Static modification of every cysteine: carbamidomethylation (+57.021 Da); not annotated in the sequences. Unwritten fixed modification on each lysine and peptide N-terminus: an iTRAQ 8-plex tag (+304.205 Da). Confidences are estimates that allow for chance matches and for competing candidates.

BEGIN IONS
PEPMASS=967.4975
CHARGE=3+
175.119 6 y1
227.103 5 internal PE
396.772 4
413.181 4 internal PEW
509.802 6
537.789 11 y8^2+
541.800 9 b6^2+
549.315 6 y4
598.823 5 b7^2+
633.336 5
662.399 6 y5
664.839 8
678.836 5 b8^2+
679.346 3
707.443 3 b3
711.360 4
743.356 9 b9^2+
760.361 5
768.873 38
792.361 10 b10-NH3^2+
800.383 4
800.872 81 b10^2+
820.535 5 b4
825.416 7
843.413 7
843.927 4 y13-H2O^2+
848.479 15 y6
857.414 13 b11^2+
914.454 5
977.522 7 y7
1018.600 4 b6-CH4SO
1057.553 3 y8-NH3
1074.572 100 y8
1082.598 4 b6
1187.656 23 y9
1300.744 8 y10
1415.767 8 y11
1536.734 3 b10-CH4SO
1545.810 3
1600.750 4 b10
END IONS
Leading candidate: RVFIM[+15.9949]DNCEDILPEWLQFVR
Reliability: 99%
Modifications: oxidation on M5 | Chemical formula: C124[13C]7H202N33[15N]O36S2 | Bond coverage: 14 of 19 | Source protein: Heat shock protein 90 (Q5DK78) | Precursor neutral mass: 2899.471 Da | Order taken from the database: R1-F3, M5-D6, Q17-V19

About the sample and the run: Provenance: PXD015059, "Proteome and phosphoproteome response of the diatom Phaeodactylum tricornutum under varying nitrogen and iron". The material is from Phaeodactylum tricornutum. The proteins had been digested by trypsin. The instrument was LTQ Orbitrap Velos.